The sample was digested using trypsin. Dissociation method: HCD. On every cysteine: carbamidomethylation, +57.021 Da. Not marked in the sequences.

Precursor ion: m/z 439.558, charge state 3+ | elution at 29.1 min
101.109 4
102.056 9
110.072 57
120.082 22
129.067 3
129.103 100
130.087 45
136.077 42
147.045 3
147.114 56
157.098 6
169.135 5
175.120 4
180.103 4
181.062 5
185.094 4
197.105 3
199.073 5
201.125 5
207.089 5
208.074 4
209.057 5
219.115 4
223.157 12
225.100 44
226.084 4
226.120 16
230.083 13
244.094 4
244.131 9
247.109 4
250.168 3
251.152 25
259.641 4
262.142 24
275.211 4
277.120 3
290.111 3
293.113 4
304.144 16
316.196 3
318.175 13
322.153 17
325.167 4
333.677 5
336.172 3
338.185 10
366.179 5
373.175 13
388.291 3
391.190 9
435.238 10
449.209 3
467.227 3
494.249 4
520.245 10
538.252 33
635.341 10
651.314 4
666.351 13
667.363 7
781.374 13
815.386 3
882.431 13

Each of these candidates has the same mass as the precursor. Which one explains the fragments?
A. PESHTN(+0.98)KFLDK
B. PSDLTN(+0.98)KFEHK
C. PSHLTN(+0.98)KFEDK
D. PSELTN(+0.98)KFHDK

C, sequence PSHLTN(+0.98)KFEDK. b and y ion matches: 2 for A, 2 for B, 12 for C and 3 for D.

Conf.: very high
Interpreted peaks: immonium K = 101.109; immonium E = 102.056; immonium H = 110.072; immonium F = 120.082; y1-H2O = 129.103; y1-NH3 = 130.087; y1 = 147.114; a2 = 157.098; b2 = 185.094; internal SH-CO = 197.105; internal SH-H2O = 207.089; internal HL-CO = 223.157; internal SH = 225.100; y2-H2O = 244.131; internal HL = 251.152; b5-H2O 2+ = 259.641; y2 = 262.142; internal FE = 277.120; b3-H2O = 304.144; b3 = 322.153; y5-NH3 2+ = 325.167; y5 2+ = 333.677; internal SHL = 338.185; y3-H2O = 373.175; y6 2+ = 391.190; b4 = 435.238; internal HLTN(+0.98) = 467.227; y4-H2O = 520.245; y4 = 538.252; b6 = 651.314; y5 = 666.351; y6 = 781.374; y7 = 882.431